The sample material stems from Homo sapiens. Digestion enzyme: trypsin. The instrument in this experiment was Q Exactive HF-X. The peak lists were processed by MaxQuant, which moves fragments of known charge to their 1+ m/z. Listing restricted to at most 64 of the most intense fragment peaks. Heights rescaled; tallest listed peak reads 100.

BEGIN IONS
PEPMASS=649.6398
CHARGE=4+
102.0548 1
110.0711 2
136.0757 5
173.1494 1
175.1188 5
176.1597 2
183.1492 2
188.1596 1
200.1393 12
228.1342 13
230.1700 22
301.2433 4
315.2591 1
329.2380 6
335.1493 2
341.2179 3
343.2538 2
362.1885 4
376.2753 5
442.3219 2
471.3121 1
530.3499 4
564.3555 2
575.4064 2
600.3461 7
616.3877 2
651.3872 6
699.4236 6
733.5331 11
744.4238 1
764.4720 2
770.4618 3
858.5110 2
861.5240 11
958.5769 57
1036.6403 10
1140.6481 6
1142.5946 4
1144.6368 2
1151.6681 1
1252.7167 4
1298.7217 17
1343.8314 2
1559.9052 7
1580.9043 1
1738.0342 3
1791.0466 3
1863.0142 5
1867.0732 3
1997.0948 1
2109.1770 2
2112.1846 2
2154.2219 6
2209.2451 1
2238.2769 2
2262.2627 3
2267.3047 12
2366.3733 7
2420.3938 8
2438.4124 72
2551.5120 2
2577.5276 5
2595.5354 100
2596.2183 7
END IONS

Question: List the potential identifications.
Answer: [+229.1629]-VISSIEQK[+229.1629]TDTSDK[+229.1629]K[+229.1629]
Confidence in the match: 0.99

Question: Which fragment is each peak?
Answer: {"102.0548": "immonium E", "230.1700": "whole tag", "301.2433": "a1", "329.2380": "b1", "376.2753": "y1", "442.3219": "b2", "616.3877": "b4", "733.5331": "y2", "858.5110": "b6", "1036.6403": "y5", "1151.6681": "y6", "1252.7167": "y7", "1343.8314": "b8", "1559.9052": "b10", "1738.0342": "y9", "1863.0142": "b13", "1867.0732": "y10", "2154.2219": "y13", "2267.3047": "y14", "2595.5354": "precursor"}